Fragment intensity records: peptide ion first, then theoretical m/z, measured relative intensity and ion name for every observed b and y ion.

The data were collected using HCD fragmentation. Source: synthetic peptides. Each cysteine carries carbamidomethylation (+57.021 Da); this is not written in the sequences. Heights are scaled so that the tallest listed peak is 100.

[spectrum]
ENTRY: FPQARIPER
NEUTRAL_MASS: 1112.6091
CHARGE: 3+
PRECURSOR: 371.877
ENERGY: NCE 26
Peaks
175.119 | 6% <y1>
201.111 | 1% <y3²⁺>
245.128 | 1% <b2>
300.666 | 1% <b5²⁺>
304.162 | 1% <y2>
335.703 | 1% <y5²⁺>
357.208 | 1% <b6²⁺>
371.222 | 9% <y6²⁺>
401.214 | 4% <y3>
405.735 | 1% <b7²⁺>
435.251 | 32% <y7²⁺>
483.778 | 100% <y8²⁺>
514.298 | 1% <y4>
741.437 | 1% <y6>

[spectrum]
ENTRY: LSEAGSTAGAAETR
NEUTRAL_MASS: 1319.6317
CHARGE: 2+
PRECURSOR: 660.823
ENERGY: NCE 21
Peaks
175.119 | 5% <y1>
201.123 | 22% <b2>
276.167 | 18% <y2>
330.166 | 39% <b3>
401.203 | 40% <b4>
405.209 | 19% <y3>
458.225 | 13% <b5>
476.246 | 27% <y4>
545.257 | 9% <b6>
547.283 | 12% <y5>
560.765 | 53% <y12²⁺>
604.305 | 100% <y6>
646.304 | 11% <b7>
675.342 | 55% <y7>
717.341 | 19% <b8>
776.390 | 51% <y8>
845.400 | 10% <b10>
863.422 | 37% <y9>
920.443 | 94% <y10>
991.480 | 54% <y11>
1045.480 | 12% <b12>
1207.555 | 8% <y13>

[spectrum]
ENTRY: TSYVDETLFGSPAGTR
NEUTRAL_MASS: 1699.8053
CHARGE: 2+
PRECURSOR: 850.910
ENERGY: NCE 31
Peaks
175.119 | 11% <y1>
189.087 | 7% <b2>
333.188 | 7% <y3>
352.150 | 26% <b3>
451.219 | 9% <b4>
501.278 | 39% <y5>
566.246 | 7% <b5>
588.310 | 20% <y6>
645.331 | 84% <y7>
695.288 | 3% <b6>
792.400 | 100% <y8>
796.336 | 2% <b7>
905.484 | 55% <y9>
1006.532 | 57% <y10>
1135.574 | 27% <y11>
1250.601 | 81% <y12>
1349.670 | 18% <y13>
1512.733 | 3% <y14>

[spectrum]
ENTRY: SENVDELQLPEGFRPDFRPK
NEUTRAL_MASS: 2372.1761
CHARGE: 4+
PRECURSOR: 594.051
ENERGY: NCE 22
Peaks
147.113 | 3% <y1>
217.082 | 6% <b2>
331.125 | 2% <b3>
430.193 | 5% <b4>
449.239 | 35% <y11³⁺>
486.933 | 6% <y12³⁺>
529.619 | 1% <y13³⁺>
545.220 | 1% <b5>
560.307 | 3% <y9²⁺>
567.314 | 2% <y14³⁺>
624.828 | 3% <y10²⁺>
673.354 | 100% <y11²⁺>
674.263 | 5% <b6>
719.708 | 3% <y18³⁺>
729.896 | 19% <y12²⁺>
787.347 | 5% <b7>
793.926 | 8% <y13²⁺>
915.405 | 16% <b8>
972.502 | 2% <y16²⁺>
1028.490 | 3% <b9>

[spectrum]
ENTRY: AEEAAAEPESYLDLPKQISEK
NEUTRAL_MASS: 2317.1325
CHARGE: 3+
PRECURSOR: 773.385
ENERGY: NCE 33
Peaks
147.113 | 11% <y1>
201.087 | 100% <b2>
276.155 | 5% <y2>
330.130 | 40% <b3>
363.187 | 20% <y3>
401.167 | 22% <b4>
415.243 | 2% <y7²⁺>
471.785 | 2% <y8²⁺>
472.204 | 12% <b5>
476.271 | 10% <y4>
543.241 | 5% <b6>
585.840 | 3% <y10²⁺>
604.330 | 7% <y5>
667.372 | 1% <y11²⁺>
672.284 | 2% <b7>
710.888 | 10% <y12²⁺>
732.425 | 4% <y6>
775.409 | 4% <y13²⁺>
823.935 | 92% <y14²⁺>
829.478 | 54% <y7>
888.457 | 8% <y15²⁺>
923.975 | 8% <y16²⁺>
942.562 | 22% <y8>
959.494 | 9% <y17²⁺>
995.012 | 5% <y18²⁺>
1057.589 | 22% <y9>
1170.673 | 18% <y10>
1333.736 | 7% <y11>
1420.768 | 10% <y12>
1549.811 | 3% <y13>
1646.864 | 9% <y14>

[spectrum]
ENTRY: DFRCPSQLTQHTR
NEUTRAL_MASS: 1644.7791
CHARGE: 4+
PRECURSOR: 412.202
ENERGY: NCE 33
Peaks
175.119 | 35% <y1>
207.116 | 19% <y3²⁺>
210.106 | 2% <b3²⁺>
263.103 | 6% <b2>
271.146 | 5% <y4²⁺>
276.167 | 46% <y2>
290.121 | 7% <b4²⁺>
321.670 | 26% <y5²⁺>
338.647 | 4% <b5²⁺>
356.525 | 3% <y9³⁺>
378.212 | 20% <y6²⁺>
413.226 | 80% <y3>
419.204 | 39% <b3>
442.241 | 4% <y7²⁺>
446.193 | 6% <b7²⁺>
461.902 | 4% <y11³⁺>
485.757 | 8% <y8²⁺>
541.284 | 60% <y4>
553.258 | 3% <b9²⁺>
579.234 | 52% <b4>
614.299 | 1% <y10²⁺>
642.332 | 100% <y5>
692.349 | 2% <y11²⁺>
736.341 | 2% <b12²⁺>
755.416 | 33% <y6>
763.319 | 5% <b6>
883.474 | 4% <y7>
970.506 | 5% <y8>

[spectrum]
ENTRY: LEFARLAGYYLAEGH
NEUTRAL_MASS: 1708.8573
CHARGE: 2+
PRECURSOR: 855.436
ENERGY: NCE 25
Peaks
156.077 | 100% <y1>
213.098 | 80% <y2>
243.134 | 4% <b2>
342.141 | 41% <y3>
390.202 | 1% <b3>
413.178 | 41% <y4>
511.277 | 1% <b9²⁺>
526.262 | 19% <y5>
592.809 | 8% <b10²⁺>
617.341 | 5% <b5>
625.320 | 2% <y11²⁺>
649.351 | 5% <b11²⁺>
660.838 | 2% <y12²⁺>
684.869 | 4% <b12²⁺>
689.325 | 20% <y6>
730.425 | 5% <b6>
734.373 | 31% <y13²⁺>
749.390 | 3% <b13²⁺>
777.901 | 2% <b14²⁺>
798.894 | 4% <y14²⁺>
801.462 | 16% <b7>
852.389 | 4% <y7>
858.483 | 6% <b8>
909.410 | 16% <y8>
980.447 | 5% <y9>
1021.547 | 23% <b9>
1093.531 | 4% <y10>
1184.610 | 22% <b10>
1249.632 | 2% <y11>
1297.694 | 30% <b11>
1368.731 | 28% <b12>
1467.738 | 2% <y13>
1497.774 | 45% <b13>
1554.795 | 53% <b14>